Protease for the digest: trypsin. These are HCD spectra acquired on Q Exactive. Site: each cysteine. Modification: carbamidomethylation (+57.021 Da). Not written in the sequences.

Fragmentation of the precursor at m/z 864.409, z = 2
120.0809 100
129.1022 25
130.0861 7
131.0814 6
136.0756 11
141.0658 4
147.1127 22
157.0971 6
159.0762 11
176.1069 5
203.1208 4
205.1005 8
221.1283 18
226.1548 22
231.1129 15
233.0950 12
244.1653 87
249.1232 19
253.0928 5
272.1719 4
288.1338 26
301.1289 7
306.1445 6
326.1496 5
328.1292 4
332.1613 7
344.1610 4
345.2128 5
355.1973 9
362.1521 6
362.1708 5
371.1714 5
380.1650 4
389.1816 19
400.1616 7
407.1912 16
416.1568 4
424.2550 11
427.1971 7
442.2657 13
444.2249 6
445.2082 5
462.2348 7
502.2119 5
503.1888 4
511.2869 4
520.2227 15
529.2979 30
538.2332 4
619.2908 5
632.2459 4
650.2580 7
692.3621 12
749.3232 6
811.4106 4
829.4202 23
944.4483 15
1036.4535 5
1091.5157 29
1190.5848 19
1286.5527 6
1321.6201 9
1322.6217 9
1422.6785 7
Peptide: GTFTMVFDHYSPTPK 99%
Chemical formula: C80H114N18O23S
Theoretical neutral mass: 1726.8025 Da
Matched intensity: 88%
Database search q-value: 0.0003
Precursor neutral mass: 1726.803 Da
Residues the ladder does not order: G1-T2
Annotation:
* 120.0809 = imm. F
* 244.1653 = y2
* 529.2979 = y5
* 1091.5157 = y9
* 288.1338 = b3-H2O
* 129.1022 = y1-H2O
* 829.4202 = y7
* 226.1548 = y2-H2O
* 147.1127 = y1
* 1190.5848 = y10
* 249.1232 = int(TF)
* 389.1816 = b4-H2O
* 221.1283 = int(TF-CO)
* 407.1912 = b4
* 944.4483 = y8
* 231.1129 = int(TF-H2O)
* 520.2227 = b5-H2O
* 442.2657 = y4
* 233.0950 = int(TM)
* 692.3621 = y6
* 424.2550 = y4-H2O
* 159.0762 = b2
* 136.0756 = imm. Y
* 1322.6217 = y11 13C
* 1321.6201 = y11
* 205.1005 = int(TM-CO)
* 400.1616 = int(FDH)
* 301.1289 = int(HY)
* 130.0861 = y1-NH3
* 1422.6785 = y12
* 332.1613 = int(TMV)
* 131.0814 = a2
* 306.1445 = b3
* 1286.5527 = b11
* 362.1521 = int(FTM-H2O)
* 253.0928 = int(DH)
* 619.2908 = b6-H2O
* 362.1708 = int(VFD)
* 345.2128 = y3
* 1036.4535 = b9
* 538.2332 = b5
* 141.0658 = b2-H2O
* 380.1650 = int(FTM)
* 811.4106 = y7-H2O
* 416.1568 = int(DHY)
* 511.2869 = y5-H2O
* 503.1888 = int(DHYS)